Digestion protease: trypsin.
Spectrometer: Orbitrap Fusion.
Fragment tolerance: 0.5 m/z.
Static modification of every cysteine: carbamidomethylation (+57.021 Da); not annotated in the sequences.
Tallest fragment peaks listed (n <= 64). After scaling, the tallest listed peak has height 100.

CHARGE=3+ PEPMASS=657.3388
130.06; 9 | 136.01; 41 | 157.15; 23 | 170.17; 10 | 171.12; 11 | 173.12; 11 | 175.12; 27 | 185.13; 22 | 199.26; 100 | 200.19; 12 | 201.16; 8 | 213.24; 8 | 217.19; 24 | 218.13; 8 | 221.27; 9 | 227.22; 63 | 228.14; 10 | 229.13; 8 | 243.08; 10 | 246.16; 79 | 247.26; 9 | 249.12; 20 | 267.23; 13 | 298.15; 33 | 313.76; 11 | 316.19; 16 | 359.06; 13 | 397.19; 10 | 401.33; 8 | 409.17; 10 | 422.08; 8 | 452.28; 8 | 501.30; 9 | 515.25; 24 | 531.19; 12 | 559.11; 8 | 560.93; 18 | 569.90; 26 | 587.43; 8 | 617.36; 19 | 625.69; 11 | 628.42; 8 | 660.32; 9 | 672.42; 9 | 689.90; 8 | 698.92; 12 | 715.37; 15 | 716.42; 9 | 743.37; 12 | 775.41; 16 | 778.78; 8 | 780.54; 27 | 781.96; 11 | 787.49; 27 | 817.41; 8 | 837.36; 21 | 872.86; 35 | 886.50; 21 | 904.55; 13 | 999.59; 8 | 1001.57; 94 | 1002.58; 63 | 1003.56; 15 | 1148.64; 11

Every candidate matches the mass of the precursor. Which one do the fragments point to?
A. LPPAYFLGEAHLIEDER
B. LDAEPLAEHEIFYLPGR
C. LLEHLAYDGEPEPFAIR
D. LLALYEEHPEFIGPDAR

LLALYEEHPEFIGPDAR, option D. Per candidate, the matched b and y ions number 1 for A, 3 for B, 5 for C and 17 for D.

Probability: 0.99
Peak assignments: 136.01 immonium Y | 157.15 y1-H2O | 175.12 y1 | 199.26 a2 | 227.22 b2 | 246.16 y2 | 298.15 b3 | 501.30 y9²⁺ | 515.25 y5 | 560.93 y10-H2O²⁺ | 569.90 y10²⁺ | 628.42 y6 | 698.92 y12²⁺ | 775.41 y7 | 780.54 y13²⁺ | 837.36 y14²⁺ | 872.86 y15²⁺ | 904.55 y8 | 1001.57 y9 | 1002.58 y9 M+1